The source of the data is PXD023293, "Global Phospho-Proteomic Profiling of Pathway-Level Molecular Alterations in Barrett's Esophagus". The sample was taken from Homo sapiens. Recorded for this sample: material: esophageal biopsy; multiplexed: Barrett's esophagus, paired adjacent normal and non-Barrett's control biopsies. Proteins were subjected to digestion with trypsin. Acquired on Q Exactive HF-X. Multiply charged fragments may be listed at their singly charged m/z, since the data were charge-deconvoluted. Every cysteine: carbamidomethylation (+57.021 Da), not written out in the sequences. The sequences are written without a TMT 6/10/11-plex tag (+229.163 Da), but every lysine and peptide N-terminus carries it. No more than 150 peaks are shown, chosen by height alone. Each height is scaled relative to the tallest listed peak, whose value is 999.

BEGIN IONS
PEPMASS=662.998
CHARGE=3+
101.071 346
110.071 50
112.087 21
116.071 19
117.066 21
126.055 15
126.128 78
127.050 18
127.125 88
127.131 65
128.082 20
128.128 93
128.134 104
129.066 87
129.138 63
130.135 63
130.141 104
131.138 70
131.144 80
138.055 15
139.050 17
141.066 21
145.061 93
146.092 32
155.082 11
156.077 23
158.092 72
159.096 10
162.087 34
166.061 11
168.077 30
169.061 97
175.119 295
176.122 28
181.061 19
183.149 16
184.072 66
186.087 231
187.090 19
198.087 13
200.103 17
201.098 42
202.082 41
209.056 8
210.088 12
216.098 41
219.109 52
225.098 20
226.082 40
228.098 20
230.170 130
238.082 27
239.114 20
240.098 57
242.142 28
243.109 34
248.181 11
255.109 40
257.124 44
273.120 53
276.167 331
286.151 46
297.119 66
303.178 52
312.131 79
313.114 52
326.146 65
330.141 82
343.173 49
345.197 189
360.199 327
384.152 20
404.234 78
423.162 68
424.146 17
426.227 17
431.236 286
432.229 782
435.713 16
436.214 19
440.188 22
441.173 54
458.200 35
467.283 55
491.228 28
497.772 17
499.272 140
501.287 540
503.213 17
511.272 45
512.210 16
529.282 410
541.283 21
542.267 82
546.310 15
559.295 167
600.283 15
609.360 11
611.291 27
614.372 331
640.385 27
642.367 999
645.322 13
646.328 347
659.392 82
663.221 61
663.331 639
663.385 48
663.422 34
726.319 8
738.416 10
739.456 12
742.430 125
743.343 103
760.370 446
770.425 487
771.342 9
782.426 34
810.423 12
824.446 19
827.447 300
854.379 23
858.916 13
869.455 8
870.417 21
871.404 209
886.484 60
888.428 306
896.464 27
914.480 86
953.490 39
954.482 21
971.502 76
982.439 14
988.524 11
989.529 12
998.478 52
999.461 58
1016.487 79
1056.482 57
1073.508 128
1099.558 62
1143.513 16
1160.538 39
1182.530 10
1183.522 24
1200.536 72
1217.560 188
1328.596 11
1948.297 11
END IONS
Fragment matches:
175.12	y(1) +R
303.18	y(2) +Q
360.20	y(3) +G
431.24	y(4) +A
559.30	y(5) +Q
646.33	y(6) +S
760.37	y(7) +N
888.43	y(8) +Q
1016.49	y(9) +Q
1073.51	y(10) +G
1160.54	y(11) +S
1217.56	y(12) +G
345.20	b(1) +D
432.23	b(2) +S
529.28	b(3) +P
642.37	b(4) +L
770.43	b(5) +Q
827.45	b(6) +G
914.48	b(7) +S
971.50	b(8) +G
1099.56	b(9) +Q
158.09	y(1)-NH3
286.15	y(2)-NH3
343.17	y(3)-NH3
542.27	y(5)-NH3
743.34	y(7)-NH3
870.42	y(8)-H2O
871.40	y(8)-NH3
435.71	y(8)-H2O^2
998.48	y(9)-H2O
999.46	y(9)-NH3
1056.48	y(10)-NH3
1143.51	y(11)-NH3
1200.54	y(12)-NH3
600.28	y(12)-H2O^2
1328.60	y(13)-NH3
511.27	b(3)-H2O
810.42	b(6)-NH3
896.46	b(7)-H2O
953.49	b(8)-H2O
404.23	a(2)
501.29	a(3)
614.37	a(4)
742.43	a(5)
886.48	a(7)
117.07	int. GS-CO
127.05	int. GS-H2O
129.07	int. AG
145.06	int. GS
184.07	int. NS-H2O
186.09	int. QG
198.09	int. SQ-H2O
200.10	int. QA
202.08	int. NS
216.10	int. SQ
243.11	int. QN
255.11	int. QGS-H2O
257.12	int. QQ
273.12	int. QGS
312.13	int. QNS-H2O
330.14	int. QNS
458.20	int. QQNS
101.07	immonium Q
112.09	immonium R-NH3
230.17	tag ion
126.13	reporter
127.13	reporter
127.13	reporter
128.13	reporter
128.13	reporter
129.14	reporter
130.14	reporter
130.14	reporter
131.14	reporter
131.14	reporter
159.10	y(1)-NH3 iso1
176.12	y(1) iso1
187.09	int. QG iso1
Candidates, best first:
* DSPLQGSGQQNSQAGQR (99%)
Modified residues: only the fixed ones | Elemental formula: C76[13C]4H132N27[15N]O31 | Calculated monoisotopic mass: 1985.9718 Da | Matched intensity: 78% | Backbone bonds with an ion: 16 of 16 | Protein: Mitogen-activated protein kinase kinase kinase kinase 4 (MAP4K4, O95819) | Species: Homo sapiens | Precursor neutral mass: 1985.972 Da